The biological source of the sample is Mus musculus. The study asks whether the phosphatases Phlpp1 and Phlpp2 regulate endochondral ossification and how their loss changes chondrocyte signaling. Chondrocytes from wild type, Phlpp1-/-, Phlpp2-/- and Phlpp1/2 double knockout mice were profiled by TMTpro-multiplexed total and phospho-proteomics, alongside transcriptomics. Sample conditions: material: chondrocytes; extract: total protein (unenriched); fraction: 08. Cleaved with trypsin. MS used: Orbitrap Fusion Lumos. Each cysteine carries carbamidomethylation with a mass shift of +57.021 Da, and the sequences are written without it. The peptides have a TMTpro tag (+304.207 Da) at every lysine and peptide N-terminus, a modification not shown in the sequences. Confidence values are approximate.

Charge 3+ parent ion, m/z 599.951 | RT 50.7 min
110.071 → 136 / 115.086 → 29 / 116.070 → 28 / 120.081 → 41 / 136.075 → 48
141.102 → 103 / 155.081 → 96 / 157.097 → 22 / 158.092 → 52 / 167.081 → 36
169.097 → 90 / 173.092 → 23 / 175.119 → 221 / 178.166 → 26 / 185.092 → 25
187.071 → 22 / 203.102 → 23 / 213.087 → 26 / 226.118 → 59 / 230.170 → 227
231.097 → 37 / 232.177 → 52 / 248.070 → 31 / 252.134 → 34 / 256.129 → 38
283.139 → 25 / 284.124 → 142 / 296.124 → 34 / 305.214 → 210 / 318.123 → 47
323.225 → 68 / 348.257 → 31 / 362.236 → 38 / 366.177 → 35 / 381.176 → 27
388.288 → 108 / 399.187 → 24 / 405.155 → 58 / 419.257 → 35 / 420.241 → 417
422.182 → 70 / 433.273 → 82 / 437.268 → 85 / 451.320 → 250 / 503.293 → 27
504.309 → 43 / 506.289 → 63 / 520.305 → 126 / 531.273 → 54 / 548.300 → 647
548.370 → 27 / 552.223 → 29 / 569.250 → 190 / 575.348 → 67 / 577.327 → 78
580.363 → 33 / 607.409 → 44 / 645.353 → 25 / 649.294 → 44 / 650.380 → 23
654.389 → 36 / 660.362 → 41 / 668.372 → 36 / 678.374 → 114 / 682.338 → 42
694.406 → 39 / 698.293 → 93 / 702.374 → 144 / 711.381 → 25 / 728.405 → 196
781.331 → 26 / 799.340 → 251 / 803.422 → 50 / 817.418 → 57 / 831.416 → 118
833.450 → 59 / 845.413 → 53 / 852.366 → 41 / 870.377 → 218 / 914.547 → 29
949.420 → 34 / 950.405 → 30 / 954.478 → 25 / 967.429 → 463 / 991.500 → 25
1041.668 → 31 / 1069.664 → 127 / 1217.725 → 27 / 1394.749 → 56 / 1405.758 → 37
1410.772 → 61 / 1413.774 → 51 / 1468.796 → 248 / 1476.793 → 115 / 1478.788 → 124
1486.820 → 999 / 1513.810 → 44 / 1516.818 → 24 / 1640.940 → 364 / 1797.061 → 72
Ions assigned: 175.119: y1, 422.182: y3, 569.250: y4, 698.293: y5, 799.340: y6, 870.377: y7, 967.429: y8, 420.241: b1, 548.300: b2, 645.353: b3, 702.374: b4, 831.416: b5, 158.092: y1-NH3, 318.123: y2-NH3, 405.155: y3-NH3, 552.223: y4-NH3, 781.331: y6-H2O, 852.366: y7-H2O, 949.420: y8-H2O, 950.405: y8-NH3, 531.273: b2-NH3, 520.305: a2, 803.422: a5, 283.139: QPG internal, 284.124: PGE internal, 381.176: PGEP internal, 399.187: EPAT internal, 120.081: immonium F, 305.214: whole tag
Candidate: DQPGEPATEFSCR
Confidence: 99%
Formula: C69[13C]7H117N19[15N]2O27S; Explained intensity: 41%; Bond coverage: 11 of 12; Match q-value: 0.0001; From protein: Chondroitin sulfate proteoglycan 4 (Cspg4, Q8VHY0); Protein positions: 608-620; Species: Mus musculus